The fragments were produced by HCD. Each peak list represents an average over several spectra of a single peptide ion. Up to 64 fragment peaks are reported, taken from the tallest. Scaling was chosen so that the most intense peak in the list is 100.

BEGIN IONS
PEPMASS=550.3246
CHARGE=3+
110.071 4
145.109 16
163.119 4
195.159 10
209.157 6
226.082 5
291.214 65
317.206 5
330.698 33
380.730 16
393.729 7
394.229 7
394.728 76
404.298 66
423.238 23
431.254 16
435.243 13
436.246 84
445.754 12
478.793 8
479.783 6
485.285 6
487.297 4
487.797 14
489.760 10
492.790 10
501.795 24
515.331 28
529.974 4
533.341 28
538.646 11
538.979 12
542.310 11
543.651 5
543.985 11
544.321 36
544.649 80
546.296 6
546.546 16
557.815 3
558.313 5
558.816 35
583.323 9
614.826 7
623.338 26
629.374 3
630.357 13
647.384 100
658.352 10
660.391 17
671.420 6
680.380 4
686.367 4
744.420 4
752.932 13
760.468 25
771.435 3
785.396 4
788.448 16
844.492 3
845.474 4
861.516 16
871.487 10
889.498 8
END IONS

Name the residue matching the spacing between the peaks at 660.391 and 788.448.
The peaks are 128.057 apart, matching glutamine (Q) with residue mass 128.059.

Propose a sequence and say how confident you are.
(itraq4)-K(itraq4)NEQTLNELK(itraq4)
Chance of being right: 0.99
Also possible: none close

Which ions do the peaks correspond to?
291.21 = y1 | 404.30 = y2 | 533.34 = y3 | 647.38 = y4 | 760.47 = y5 | 861.52 = y6 | 209.16 = b1++ | 660.39 = b3 | 330.70 = b3++ | 788.45 = b4 | 394.73 = b4++ | 889.50 = b5 | 501.80 = b6++ | 558.82 = b7++ | 623.34 = b8++ | 515.33 = y3-H2O | 629.37 = y4-H2O | 630.36 = y4-NH3 | 844.49 = y6-NH3 | 871.49 = b5-H2O | 436.25 = b5-H2O++ | 492.79 = b6-H2O++ | 614.83 = b8-NH3++ | 544.32 = parent-H2O+++ | 544.65 = parent-NH3+++ | 145.11 = whole tag

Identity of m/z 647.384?
That peak, m/z 647.384, is y4: the last 4 residues (NELK), charge 1+.

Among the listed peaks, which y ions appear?
y1, y2, y3, y4, y5 and y6.

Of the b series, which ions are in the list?
b1, b3, b4, b5, b6, b7 and b8.